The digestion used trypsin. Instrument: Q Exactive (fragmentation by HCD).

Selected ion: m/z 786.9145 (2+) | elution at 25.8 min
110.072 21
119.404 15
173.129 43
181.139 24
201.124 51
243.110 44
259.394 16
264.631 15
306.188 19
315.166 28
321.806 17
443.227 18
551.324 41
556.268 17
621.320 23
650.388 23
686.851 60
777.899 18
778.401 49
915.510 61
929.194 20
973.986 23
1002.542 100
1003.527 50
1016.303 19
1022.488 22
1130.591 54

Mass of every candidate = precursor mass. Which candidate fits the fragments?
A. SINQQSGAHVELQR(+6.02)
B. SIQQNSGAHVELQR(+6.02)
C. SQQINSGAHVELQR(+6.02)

A
Compare the matched b and y ions: 11 for A, 8 for B and 6 for C.

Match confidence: 99%
Labelled peaks: 1002.54 is y9, 915.51 is y8, 686.85 is y12 2+, 1130.59 is y10, 201.12 is b2, 778.40 is p-NH3 2+, 243.11 is int. NQ, 173.13 is a2, 551.32 is y4, 315.17 is b3, 181.14 is y1, 621.32 is y11-NH3 2+, 650.39 is y5, 1022.49 is b10, 110.07 is imm H, 777.90 is p-H2O 2+, 443.23 is b4